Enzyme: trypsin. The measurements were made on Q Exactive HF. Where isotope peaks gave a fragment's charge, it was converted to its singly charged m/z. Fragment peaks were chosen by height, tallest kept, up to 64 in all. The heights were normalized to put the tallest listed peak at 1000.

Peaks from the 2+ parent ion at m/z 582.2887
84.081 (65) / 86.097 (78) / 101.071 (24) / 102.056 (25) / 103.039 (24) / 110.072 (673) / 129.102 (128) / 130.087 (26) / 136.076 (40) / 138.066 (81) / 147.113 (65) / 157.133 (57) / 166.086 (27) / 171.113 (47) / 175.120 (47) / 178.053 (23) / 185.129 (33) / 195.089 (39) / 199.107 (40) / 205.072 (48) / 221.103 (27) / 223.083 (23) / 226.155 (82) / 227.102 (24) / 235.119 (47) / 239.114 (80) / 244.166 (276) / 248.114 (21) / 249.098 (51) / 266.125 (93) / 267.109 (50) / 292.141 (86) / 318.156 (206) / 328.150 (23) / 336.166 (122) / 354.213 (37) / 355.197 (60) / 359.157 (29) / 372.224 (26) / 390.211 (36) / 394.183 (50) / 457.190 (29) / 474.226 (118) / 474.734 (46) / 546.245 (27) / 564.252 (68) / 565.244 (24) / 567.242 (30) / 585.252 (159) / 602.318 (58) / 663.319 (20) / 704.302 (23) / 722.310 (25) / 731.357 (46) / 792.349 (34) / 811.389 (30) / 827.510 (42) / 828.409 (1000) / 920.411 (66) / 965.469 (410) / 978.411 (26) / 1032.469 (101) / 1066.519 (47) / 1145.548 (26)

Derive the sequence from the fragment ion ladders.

From precursor m/z 582.2887 and charge 2+, the neutral mass comes to 1162.563 Da.

y series from the C-terminal end, starting value H2O + H+ (19.018):
y1 147.113: +128.095 = K
y2 244.166: +97.053 = P
y3 372.224: +128.058 = Q
y5 602.318: +230.094 = a mass that would fit E + T, or M + V
y6 731.357: +129.039 = E
y7 828.409: +97.052 = P
y8 965.469: +137.060 = H
y9 1066.519: +101.050 = T
Difference between MH+ and the last y ion: 97.05 = P

b fragments, read from the N-terminus, starting with one proton (1.007):
b2 199.107: +198.100 = a mass that would fit P + T
b3 336.166: +137.059 = H
b? 792.349: +456.183 = a stretch that the mass alone does not identify
b? 920.411: +128.062 = Q
The last b ion falls 225.15 short of MH+ minus water, which corresponds to a mass that would fit K + P

These singly charged ions give only part of the sequence: PTHPE{230.094}QPK.

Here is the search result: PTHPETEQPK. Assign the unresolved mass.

230.094 Da is TE, whose residues add up to 230.090.
Total: 1162.562 Da calculated, 1162.563 Da from the precursor.

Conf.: 99%
Fragment annotation:
| m/z | ion |
|---|---|
| 147.11 | y1 |
| 244.17 | y2 |
| 372.22 | y3 |
| 602.32 | y5 |
| 731.36 | y6 |
| 828.41 | y7 |
| 965.47 | y8 |
| 1066.52 | y9 |
| 199.11 | b2 |
| 336.17 | b3 |
| 792.35 | b7 |
| 920.41 | b8 |
| 129.10 | y1-18 |
| 130.09 | y1-17 |
| 226.16 | y2-18 |
| 354.21 | y3-18 |
| 355.20 | y3-17 |
| 811.39 | y7-17 |
| 318.16 | b3-18 |
| 171.11 | a2 |
| 221.10 | internal TH-18 |
| 227.10 | internal PE |
| 235.12 | internal HP |
| 239.11 | internal TH |
| 328.15 | internal PET |
| 359.16 | internal TEQ |
| 457.19 | internal PETE |
| 585.25 | internal PETEQ |
| 84.08 | imm. K-17 |
| 101.07 | imm. Q |
| 102.06 | imm. E |
| 110.07 | imm. H |